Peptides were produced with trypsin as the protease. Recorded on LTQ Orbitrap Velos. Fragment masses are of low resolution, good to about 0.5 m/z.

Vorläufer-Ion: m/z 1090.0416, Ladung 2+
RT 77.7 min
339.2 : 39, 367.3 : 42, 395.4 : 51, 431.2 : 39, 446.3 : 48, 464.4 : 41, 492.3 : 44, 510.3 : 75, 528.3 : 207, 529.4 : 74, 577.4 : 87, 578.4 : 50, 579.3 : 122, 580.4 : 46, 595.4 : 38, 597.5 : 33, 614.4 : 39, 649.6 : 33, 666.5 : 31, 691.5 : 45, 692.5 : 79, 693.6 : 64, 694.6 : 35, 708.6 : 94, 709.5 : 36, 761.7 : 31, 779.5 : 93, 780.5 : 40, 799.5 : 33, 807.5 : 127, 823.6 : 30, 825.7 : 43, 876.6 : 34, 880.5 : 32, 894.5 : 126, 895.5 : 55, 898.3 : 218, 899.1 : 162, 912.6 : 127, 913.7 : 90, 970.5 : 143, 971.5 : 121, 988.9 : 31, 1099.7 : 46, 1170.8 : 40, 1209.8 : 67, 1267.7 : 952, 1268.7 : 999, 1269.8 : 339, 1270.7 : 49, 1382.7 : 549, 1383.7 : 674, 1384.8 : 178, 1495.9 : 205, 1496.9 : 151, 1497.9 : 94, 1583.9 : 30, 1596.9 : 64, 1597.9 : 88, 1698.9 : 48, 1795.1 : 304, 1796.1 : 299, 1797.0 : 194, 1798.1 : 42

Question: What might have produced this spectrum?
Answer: {"LASLPTTLDPAEYDISSETR": "confident, 99%"}

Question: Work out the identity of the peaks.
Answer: 1267.7 is y11 | 1382.7 is y12 | 1795.1 is y16 | 1796.1 is y16 13C | 898.3 is y16^2 | 1495.9 is y13 | 1496.9 is y13 13C | 970.5 is y8 | 807.5 is y7 | 912.6 is b9 | 894.5 is b9-H2O | 579.3 is y5 | 779.5 is b8-H2O | 913.7 is b9 13C | 692.5 is y6 | 1209.8 is b12 | 1596.9 is y14 | 580.4 is y5 13C | 1099.7 is y9 | 492.3 is y4 | 367.3 is b4-H2O | 464.4 is b5-H2O | 666.5 is b7-H2O | 1583.9 is b15-NH3

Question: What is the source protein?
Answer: NADH dehydrogenase [ubiquinone] 1 beta subcomplex subunit 4 (JEQ12_001402, A0A6P3E071), residues 11 to 30 (not unique: other genes encoding it, 1).

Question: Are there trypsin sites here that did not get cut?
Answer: It has none.

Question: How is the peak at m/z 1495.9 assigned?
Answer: The peak at m/z 1495.9 is the ion y13, which here means the last 13 residues (LDPAEYDISSETR), charge 1+.